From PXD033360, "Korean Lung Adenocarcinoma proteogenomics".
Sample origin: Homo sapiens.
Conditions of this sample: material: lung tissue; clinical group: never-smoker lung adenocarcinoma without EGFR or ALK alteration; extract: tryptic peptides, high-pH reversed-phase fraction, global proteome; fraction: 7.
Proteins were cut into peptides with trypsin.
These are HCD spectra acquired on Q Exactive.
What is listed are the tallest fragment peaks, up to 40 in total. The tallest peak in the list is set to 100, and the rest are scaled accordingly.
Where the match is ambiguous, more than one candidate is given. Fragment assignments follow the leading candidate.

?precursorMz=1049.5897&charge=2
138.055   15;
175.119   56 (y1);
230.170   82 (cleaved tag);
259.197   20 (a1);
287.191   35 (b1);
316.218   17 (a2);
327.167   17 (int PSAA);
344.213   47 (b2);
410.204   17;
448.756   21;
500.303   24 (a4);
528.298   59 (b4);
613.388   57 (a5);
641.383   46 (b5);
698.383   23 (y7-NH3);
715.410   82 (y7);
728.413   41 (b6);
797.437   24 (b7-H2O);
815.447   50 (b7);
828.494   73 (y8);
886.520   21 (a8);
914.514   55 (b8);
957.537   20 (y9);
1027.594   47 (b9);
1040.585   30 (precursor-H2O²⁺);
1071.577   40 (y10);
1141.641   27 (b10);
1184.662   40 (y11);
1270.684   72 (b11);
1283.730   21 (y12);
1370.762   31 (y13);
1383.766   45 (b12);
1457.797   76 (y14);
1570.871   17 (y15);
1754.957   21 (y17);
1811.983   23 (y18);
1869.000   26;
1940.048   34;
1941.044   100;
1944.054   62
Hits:
  [+229.1629]-GGPSLSSVLNELPSAATLR	0.99
Molecular formula: C88[13C]4H157N24[15N]O30
Precursor error: +0.7 ppm
Share of listed intensity explained: 83%
Backbone bonds with an ion: 12 of 18
Organism: Homo sapiens
Neutral mass: 2097.165 Da